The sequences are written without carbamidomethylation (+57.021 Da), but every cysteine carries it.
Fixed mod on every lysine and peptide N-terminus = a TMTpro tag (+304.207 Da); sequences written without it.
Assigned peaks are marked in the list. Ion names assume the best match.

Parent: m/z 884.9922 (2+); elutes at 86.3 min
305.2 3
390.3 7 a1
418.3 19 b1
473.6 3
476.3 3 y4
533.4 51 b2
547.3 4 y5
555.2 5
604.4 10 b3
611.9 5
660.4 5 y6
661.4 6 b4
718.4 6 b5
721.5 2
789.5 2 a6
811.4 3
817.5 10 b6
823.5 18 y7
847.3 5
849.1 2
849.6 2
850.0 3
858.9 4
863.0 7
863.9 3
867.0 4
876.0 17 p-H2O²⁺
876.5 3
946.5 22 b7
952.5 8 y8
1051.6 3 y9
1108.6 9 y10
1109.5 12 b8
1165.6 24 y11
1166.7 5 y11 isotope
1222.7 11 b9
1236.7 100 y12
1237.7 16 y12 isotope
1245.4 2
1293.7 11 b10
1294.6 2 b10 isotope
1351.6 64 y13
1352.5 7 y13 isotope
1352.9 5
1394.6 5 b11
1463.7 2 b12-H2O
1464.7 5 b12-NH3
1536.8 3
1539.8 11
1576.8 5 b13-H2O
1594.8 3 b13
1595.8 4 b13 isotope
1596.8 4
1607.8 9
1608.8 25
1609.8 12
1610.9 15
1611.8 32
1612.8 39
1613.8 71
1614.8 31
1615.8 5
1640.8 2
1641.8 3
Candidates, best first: {"IDAGGVEYLATSLR": "99%"}
Modifications: only the fixed ones
Monoisotopic mass: 1767.9692 Da
Precursor error: +0.4 ppm
Bond coverage: 12 of 13
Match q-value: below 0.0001
Organism: Streptomyces formicae
Order not fixed by the main ion series: S12-L13

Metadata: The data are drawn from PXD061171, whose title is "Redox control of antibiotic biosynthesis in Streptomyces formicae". Sampled organism(s): Streptomyces formicae. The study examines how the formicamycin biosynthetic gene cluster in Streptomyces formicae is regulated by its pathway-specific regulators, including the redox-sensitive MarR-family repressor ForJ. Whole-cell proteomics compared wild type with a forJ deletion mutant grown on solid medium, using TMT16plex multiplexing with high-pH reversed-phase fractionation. Sample details: material: whole-cell biomass; medium: SFM agar; time: 5 days growth. The peptides come from proteins digested with trypsin. Acquired on Orbitrap Eclipse with CID. The fragment scans are low resolution (about ±0.5 m/z).